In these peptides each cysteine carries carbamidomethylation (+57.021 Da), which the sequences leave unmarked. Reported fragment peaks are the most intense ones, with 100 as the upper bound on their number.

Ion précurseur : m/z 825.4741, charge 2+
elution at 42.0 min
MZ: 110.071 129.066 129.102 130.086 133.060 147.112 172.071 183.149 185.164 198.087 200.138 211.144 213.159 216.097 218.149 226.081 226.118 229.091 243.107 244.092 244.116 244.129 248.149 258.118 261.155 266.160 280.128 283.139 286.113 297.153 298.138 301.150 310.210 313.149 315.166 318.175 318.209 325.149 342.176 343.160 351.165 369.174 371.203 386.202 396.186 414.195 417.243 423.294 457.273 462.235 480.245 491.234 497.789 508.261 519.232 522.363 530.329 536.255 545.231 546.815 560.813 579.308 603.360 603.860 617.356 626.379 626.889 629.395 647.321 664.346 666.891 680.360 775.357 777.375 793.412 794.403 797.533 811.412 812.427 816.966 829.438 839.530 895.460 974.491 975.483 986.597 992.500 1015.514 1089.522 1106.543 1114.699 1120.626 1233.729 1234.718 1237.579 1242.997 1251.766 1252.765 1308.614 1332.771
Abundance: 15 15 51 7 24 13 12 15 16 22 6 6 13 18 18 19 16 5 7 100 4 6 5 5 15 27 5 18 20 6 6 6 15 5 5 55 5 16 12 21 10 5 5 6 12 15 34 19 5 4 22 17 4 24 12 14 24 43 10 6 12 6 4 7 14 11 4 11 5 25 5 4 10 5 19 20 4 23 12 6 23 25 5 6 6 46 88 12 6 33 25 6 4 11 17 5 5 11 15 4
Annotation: {"147.11": "y1 +K", "261.16": "y2 +N", "318.18": "y3 +G", "417.24": "y4 +V", "530.33": "y5 +L", "629.40": "y6 +V", "839.53": "y8 +PI", "986.60": "y9 +F", "1114.70": "y10 +K", "626.38": "y11(2+) +H", "172.07": "b2 +GN", "286.11": "b3 +N", "536.26": "b5 +LH", "664.35": "b6 +K", "811.41": "b7 +F", "1120.63": "b10 +PIV", "560.81": "b10(2+)", "617.36": "b11(2+) +L", "1332.77": "b12 +V", "666.89": "b12(2+)", "129.10": "y1-H2O", "130.09": "y1-NH3", "244.13": "y2-NH3", "301.15": "y3-NH3", "1234.72": "y11-NH3", "519.23": "b5-NH3", "647.32": "b6-NH3", "793.41": "b7-H2O", "258.12": "a3", "508.26": "a5", "816.97": "p-NH3(2+)", "310.21": "int(PIV)", "342.18": "int(NNL)", "423.29": "int(PIVL)", "522.36": "int(PIVLV)", "110.07": "imm(H)"}
Peptide candidates:
#1 GNNLHKFPIVLVGNK [0.99]
Modifications: none
Molecular formula: C76H124N22O19
Calculated monoisotopic mass: 1648.9413 Da
Matched intensity: 43%
Backbone bonds with an ion: 12 of 14
Organism: Homo sapiens
Precursor neutral mass: 1648.934 Da

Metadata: Organism(s): Homo sapiens. Cleaved with trypsin. Fragmentation mode: HCD.